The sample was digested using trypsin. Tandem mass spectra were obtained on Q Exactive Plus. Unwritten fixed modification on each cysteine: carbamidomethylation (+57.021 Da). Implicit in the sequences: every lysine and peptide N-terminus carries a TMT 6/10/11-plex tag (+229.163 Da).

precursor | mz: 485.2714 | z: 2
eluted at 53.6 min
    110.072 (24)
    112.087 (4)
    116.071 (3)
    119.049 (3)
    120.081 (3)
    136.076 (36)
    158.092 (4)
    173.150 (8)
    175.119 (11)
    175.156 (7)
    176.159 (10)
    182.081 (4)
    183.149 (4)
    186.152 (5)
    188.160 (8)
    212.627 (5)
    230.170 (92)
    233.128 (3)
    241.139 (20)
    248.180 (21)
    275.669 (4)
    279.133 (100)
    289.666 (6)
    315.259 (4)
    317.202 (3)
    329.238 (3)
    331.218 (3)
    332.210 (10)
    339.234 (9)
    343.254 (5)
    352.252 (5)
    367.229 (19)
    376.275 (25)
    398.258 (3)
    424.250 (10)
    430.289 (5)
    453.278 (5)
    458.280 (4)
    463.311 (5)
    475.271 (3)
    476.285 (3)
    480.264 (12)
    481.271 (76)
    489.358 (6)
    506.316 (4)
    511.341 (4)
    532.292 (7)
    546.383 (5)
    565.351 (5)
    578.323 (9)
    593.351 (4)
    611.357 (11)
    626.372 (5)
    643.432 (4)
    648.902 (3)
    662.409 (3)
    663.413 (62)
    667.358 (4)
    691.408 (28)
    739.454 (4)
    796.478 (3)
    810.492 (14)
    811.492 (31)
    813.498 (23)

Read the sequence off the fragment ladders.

The precursor at m/z 485.2714, charge 2+, has a neutral mass of 968.528 Da.

b series, N-terminal end first, starting from the mass of a proton (1.007):
b1 367.229: +366.222 = H with the terminal +229.16
b2 424.250: +57.021 = G
b3 481.271: +57.021 = G
b4 578.323: +97.052 = P
b5 691.408: +113.085 = L/I
From: last b ion; to: whole peptide (MH+ - H2O); difference: 260.12 = a gap that could be L/I + M(+15.99), or P + Y

Result: HGGPL[260.12], incomplete where a mass is shown. Each L may be isoleucine.

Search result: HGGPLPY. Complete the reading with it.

260.12 Da is PY, whose residues add up to 260.116.
Whole peptide: calculated 968.528 Da, measured 968.528.

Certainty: strong
Explained peaks:
182.081,y1
279.133,y2
367.229,b1
424.250,b2
481.271,b3
578.323,b4
289.666,b4^2
691.408,b5
339.234,a1
453.278,a3
663.413,a5
110.072,imm H
136.076,imm Y
230.170,tag ion